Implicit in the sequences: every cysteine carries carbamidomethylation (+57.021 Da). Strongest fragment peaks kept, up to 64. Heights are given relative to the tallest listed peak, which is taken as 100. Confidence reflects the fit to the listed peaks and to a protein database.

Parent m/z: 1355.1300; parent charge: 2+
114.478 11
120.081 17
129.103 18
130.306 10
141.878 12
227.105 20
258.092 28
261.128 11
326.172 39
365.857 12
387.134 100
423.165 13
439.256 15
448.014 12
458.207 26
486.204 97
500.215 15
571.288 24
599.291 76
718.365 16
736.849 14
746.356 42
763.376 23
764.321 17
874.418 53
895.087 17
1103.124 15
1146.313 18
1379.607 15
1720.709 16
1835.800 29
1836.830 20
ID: CPEVLFQPSLIGM[Oxidation]EASGIHETTYN
Match confidence: fairly high, 90%
Molecular formula: C118H181N29O40S2
Calculated mass: 2708.2462 Da
Mass error: -0.3 ppm
Explained intensity: 64%
Measured neutral mass: 2708.245 Da
Peaks accounted for:
- b3, 387.134
- b4, 486.204
- b5, 599.291
- b7, 874.418
- b6, 746.356
- PEV internal, 326.172
- b2, 258.092
- a4, 458.207
- PE internal, 227.105
- y6, 764.321
- imm F, 120.081
- a6, 718.365
- PEVL internal, 439.256

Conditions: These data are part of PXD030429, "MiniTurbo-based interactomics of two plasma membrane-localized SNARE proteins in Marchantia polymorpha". Sample from Marchantia polymorpha. Protease used: trypsin. Acquisition: HCD on Q Exactive.